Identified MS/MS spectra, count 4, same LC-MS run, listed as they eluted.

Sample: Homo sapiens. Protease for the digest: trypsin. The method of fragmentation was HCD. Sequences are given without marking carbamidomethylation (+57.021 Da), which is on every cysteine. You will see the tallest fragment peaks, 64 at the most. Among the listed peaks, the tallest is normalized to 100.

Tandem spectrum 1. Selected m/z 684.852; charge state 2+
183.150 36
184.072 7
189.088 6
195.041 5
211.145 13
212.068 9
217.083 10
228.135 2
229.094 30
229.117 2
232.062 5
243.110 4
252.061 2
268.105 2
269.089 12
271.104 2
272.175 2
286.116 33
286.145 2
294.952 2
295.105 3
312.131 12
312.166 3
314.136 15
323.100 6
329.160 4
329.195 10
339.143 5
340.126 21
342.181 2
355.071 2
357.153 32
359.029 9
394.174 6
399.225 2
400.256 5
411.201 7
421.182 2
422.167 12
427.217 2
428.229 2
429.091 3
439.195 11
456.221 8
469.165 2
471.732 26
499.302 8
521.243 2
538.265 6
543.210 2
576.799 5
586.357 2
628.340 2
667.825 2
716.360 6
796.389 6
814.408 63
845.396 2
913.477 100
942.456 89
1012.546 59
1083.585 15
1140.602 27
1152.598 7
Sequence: NNGAVVEGEVAGPR
ID confidence: 99%
Could also be: none
Modified residues: none | Intensity explained: 60% | From protein: Leucine-rich repeat and immunoglobulin-like domain-containing nogo receptor-interacting protein 2 (LINGO2, Q7L985) | Measured neutral mass: 1367.689 Da
Annotated peaks: 212.068 = b2-NH3; 228.135 = internal GAV; 229.094 = b2; 229.117 = internal VE; 243.110 = internal NGA; 268.105 = b3-H2O; 269.089 = b3-NH3; 272.175 = y2; 286.116 = b3; 312.166 = y3-NH3; 329.160 = a4; 329.195 = y3; 339.143 = b4-H2O; 340.126 = b4-NH3; 342.181 = internal NGAV; 357.153 = b4; 399.225 = internal AVVE; 428.229 = a5; 439.195 = b5-NH3; 456.221 = b5; 499.302 = y5; 538.265 = b6-NH3; 628.340 = y6; 796.389 = y8-H2O; 814.408 = y8; 913.477 = y9; 1012.546 = y10; 1083.585 = y11; 1140.602 = y12

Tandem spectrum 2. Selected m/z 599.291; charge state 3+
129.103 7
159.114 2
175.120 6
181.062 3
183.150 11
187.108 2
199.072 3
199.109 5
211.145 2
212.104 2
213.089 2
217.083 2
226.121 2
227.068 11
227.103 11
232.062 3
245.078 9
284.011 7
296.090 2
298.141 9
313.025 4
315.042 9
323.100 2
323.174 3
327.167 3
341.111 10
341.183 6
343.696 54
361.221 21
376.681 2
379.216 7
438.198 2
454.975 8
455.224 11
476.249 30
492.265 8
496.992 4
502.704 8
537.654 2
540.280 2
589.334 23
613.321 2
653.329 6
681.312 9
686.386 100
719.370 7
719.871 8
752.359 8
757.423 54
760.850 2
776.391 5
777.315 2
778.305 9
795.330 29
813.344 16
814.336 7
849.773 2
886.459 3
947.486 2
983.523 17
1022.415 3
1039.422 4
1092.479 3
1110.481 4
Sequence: EDNPDKNPEAPLN[Deamidated]VSR
ID confidence: 99%
Could also be: none
Modified residues: deamidation on N13 | Intensity explained: 80% | From protein: Semaphorin-7A (SEMA7A, O75326) | Measured neutral mass: 1794.851 Da
Annotated peaks: 159.114 = internal VS-CO; 175.120 = y1; 183.150 = internal PL-CO; 187.108 = internal VS; 199.109 = internal PE-CO; 211.145 = internal PL; 212.104 = internal NP; 213.089 = internal PD; 217.083 = a2; 227.068 = b2-H2O; 227.103 = internal PE; 245.078 = b2; 298.141 = internal PEA; 341.111 = b3-H2O; 341.183 = internal PDK; 343.696 = y6^2; 361.221 = y3; 379.216 = y7^2; 455.224 = internal NPDK; 476.249 = y4; 492.265 = y9^2; 540.280 = y10-H2O^2; 589.334 = y5; 686.386 = y6; 719.370 = y13^2; 719.871 = y13^2 iso1; 757.423 = y7; 776.391 = y14^2; 795.330 = b7-H2O; 813.344 = b7; 886.459 = y8; 983.523 = y9; 1022.415 = b9-NH3; 1110.481 = b10

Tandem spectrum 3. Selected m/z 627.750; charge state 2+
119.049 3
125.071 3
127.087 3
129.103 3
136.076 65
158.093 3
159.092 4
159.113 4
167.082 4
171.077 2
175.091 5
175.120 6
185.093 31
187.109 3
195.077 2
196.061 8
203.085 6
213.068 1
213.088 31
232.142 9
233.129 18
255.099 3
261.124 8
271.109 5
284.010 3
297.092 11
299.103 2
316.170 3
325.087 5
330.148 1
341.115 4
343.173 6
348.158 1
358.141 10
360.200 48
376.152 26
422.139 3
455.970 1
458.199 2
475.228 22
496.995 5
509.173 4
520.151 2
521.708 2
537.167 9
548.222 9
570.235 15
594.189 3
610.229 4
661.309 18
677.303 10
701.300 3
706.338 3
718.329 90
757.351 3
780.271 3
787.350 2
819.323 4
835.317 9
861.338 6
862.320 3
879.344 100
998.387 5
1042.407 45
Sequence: DPYCGWDQ[Deamidated]GR
ID confidence: 90%
Could also be: DPYCGWDQGR at M+1, 5%
Modified residues: deamidation on Q8 | Intensity explained: 54% | From protein: Semaphorin-7A (SEMA7A, O75326) | Measured neutral mass: 1253.485 Da
Annotated peaks for the leading candidate: 136.076 = immonium Y; 158.093 = y1-NH3; 159.092 = immonium W; 175.120 = y1; 185.093 = a2; 195.077 = b2-H2O; 213.088 = b2; 232.142 = y2; 233.129 = internal PY-CO; 261.124 = internal PY; 343.173 = y3-H2O; 348.158 = a3; 358.141 = b3-H2O; 376.152 = b3; 458.199 = y4-H2O; 521.708 = y8^2; 570.235 = y9^2; 701.300 = y6-H2O; 861.338 = y7-H2O; 862.320 = y7-NH3; 879.344 = y7; 1042.407 = y8

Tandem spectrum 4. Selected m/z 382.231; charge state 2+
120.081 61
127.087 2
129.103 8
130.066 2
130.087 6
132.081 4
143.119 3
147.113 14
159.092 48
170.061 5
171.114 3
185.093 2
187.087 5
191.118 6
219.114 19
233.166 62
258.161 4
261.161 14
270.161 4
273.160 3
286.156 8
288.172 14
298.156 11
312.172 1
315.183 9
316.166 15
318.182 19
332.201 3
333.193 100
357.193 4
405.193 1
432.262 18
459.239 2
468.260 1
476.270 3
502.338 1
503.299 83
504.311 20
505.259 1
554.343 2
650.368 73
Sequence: IFAVWK
ID confidence: 99%
Could also be: none
Modified residues: none | Intensity explained: 87% | From protein: Semaphorin-7A (SEMA7A, O75326) | Measured neutral mass: 762.447 Da
Annotated peaks: 120.081 = immonium F; 129.103 = y1-H2O; 130.087 = y1-NH3; 143.119 = internal AV-CO; 147.113 = y1; 159.092 = immonium W; 171.114 = internal AV; 191.118 = internal FA-CO; 219.114 = internal FA; 233.166 = a2; 258.161 = internal VW-CO; 261.161 = b2; 286.156 = internal VW; 315.183 = y2-H2O; 316.166 = y2-NH3; 318.182 = internal FAV; 332.201 = b3; 333.193 = y2; 357.193 = internal AVW; 432.262 = y3; 503.299 = y4; 650.368 = y5